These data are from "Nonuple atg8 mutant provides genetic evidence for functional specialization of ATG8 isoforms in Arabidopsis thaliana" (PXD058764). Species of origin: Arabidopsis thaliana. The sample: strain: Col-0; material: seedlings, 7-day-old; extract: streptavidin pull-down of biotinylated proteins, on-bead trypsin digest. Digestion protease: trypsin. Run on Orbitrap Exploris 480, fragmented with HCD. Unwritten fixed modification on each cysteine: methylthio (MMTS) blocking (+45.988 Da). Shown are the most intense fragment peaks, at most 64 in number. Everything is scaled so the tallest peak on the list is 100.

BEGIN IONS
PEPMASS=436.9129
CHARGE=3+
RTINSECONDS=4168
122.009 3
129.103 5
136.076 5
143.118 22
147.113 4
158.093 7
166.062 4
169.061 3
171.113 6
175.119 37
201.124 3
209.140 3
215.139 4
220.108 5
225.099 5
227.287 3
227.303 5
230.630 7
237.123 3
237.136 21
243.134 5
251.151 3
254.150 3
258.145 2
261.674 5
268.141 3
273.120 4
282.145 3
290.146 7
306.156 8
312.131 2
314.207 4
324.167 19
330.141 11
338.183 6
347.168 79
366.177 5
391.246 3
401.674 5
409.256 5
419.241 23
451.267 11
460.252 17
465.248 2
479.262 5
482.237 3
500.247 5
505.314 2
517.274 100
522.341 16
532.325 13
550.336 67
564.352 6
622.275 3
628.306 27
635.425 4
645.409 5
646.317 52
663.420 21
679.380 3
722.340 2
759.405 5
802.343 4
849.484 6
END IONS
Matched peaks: 175.119 (y1 +R), 290.146 (y2 +D), 347.168 (y3 +G), 460.252 (y4 +L), 230.630 (y4^2+), 517.274 (y5 +G), 646.317 (y6 +E), 759.405 (y7 +L), 237.136 (b2 +VH), 324.167 (b3 +S), 550.336 (b5 +LL), 663.420 (b6 +L), 849.484 (b8 +EG), 158.093 (y1-NH3), 273.120 (y2-NH3), 330.141 (y3-NH3), 500.247 (y5-NH3), 628.306 (y6-H2O), 306.156 (b3-H2O), 419.241 (b4-H2O), 532.325 (b5-H2O), 645.409 (b6-H2O), 209.140 (a2), 522.341 (a5), 635.425 (a6), 143.118 (internal GL-CO), 171.113 (internal GL), 201.124 (internal SL), 215.139 (internal LE-CO), 225.099 (internal HS), 243.134 (internal LE), 314.207 (internal SLL), 338.183 (internal HSL), 451.267 (internal HSLL)
Interpretation: VHSLLLEGLGDR
Confidence: 99%
Modified residues: none
Formula: C57H97N17O18
Theoretical neutral mass: 1307.7197 Da
Precursor error: -2.2 ppm
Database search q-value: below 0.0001
Precursor neutral mass: 1307.717 Da
Stretches of unproven order: V1-H2